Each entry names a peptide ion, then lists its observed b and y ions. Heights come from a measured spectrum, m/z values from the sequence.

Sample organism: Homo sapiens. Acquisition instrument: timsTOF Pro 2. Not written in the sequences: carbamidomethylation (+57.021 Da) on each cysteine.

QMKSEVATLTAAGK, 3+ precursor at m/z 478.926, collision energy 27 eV
• 275.171;32 = y3
• 346.208;100 = y4
• 352.176;18 = b6^2
• 447.256;54 = y5
• 475.233;60 = b4
• 560.340;38 = y6
• 588.335;52 = y12^2
• 604.276;29 = b5
• 616.321;10 = b12^2
• 661.388;53 = y7
• 732.425;35 = y8

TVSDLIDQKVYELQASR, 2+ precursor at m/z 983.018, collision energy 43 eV
• 333.188;35 = y3
• 461.247;81 = y4
• 574.331;90 = y5
• 703.373;16 = y6
• 744.377;100 = b7
• 866.437;19 = y7
• 872.436;37 = b8
• 965.505;35 = y8
• 1093.600;15 = y9
• 1099.599;38 = b10
• 1221.659;57 = y10
• 1262.663;31 = b11
• 1336.686;31 = y11
• 1449.770;44 = y12

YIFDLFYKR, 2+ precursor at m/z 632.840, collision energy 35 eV
• 277.155;34 = b2
• 303.214;14 = y2
• 466.277;100 = y3
• 539.250;35 = b4
• 613.346;82 = y4
• 726.430;31 = y5
• 841.457;46 = y6
• 988.525;88 = y7
• 1101.609;69 = y8

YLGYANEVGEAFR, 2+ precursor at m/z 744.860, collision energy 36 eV
• 277.155;75 = b2
• 334.176;82 = b3
• 393.224;80 = y3
• 497.239;29 = b4
• 522.267;75 = y4
• 579.289;100 = y5
• 678.357;13 = y6
• 807.400;32 = y7
• 811.362;90 = b7
• 921.442;92 = y8
• 992.480;49 = y9
• 1155.543;13 = y10
• 1212.564;28 = y11

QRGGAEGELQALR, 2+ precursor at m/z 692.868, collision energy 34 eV
• 359.240;31 = y3
• 487.299;13 = y4
• 599.290;65 = b6
• 600.383;61 = y5
• 785.354;15 = b8
• 786.447;77 = y7
• 898.438;72 = b9
• 915.489;16 = y8
• 1026.496;100 = b10
• 1100.569;27 = y11
• 1210.617;45 = b12

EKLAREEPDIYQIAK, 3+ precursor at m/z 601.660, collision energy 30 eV
• 622.356;12 = y5
• 681.357;51 = y11^2
• 716.875;100 = y12^2
• 735.440;53 = y6
• 773.417;68 = y13^2
• 850.467;32 = y7
• 856.452;33 = b7

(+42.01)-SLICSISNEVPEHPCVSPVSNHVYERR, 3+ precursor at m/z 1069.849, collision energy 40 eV
• 243.134;77 = b2
• 356.218;43 = b3
• 516.249;33 = b4
• 672.344;59 = y11^2
• 716.365;31 = b6
• 850.420;100 = y14^2
• 1031.997;64 = y17^2
• 1046.482;60 = b9
• 1060.528;13 = y8
• 1074.509;76 = b19^2
• 1145.551;27 = b10
• 1146.053;29 = y19^2
• 1246.590;39 = y21^2
• 1303.132;16 = y22^2
• 1426.664;31 = y24^2
• 1439.163;28 = b25^2

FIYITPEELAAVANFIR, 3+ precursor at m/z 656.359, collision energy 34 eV
• 261.160;50 = b2
• 424.223;34 = b3
• 435.271;28 = y3
• 537.307;67 = b4
• 549.314;26 = y4
• 620.352;100 = y5
• 638.355;11 = b5
• 665.362;39 = y12^2
• 715.886;31 = y13^2
• 719.420;54 = y6
• 790.457;96 = y7
• 861.494;33 = y8
• 864.450;23 = b7
• 974.578;53 = y9
• 993.493;49 = b8
• 1103.621;12 = y10
• 1106.577;36 = b9
• 1232.663;32 = y11
• 1329.716;29 = y12
• 1347.719;28 = b12

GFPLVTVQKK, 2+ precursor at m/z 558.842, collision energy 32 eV
• 275.208;78 = y2
• 302.150;12 = b3
• 403.266;29 = y3
• 415.234;63 = b4
• 502.335;31 = y4
• 514.302;25 = b5
• 603.382;58 = y5
• 702.451;100 = y6
• 815.535;41 = y7
• 912.588;28 = y8

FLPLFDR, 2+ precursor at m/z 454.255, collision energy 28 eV
• 261.160;7 = b2
• 290.146;6 = y2
• 358.213;10 = b3
• 437.214;65 = y3
• 471.297;2 = b4
• 550.298;65 = y4
• 647.351;100 = y5
• 760.435;4 = y6

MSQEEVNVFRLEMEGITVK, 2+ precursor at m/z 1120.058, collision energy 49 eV
• 347.229;96 = y3
• 646.377;20 = y6
• 777.417;100 = y7
• 1333.657;20 = b11
• 1535.825;44 = y13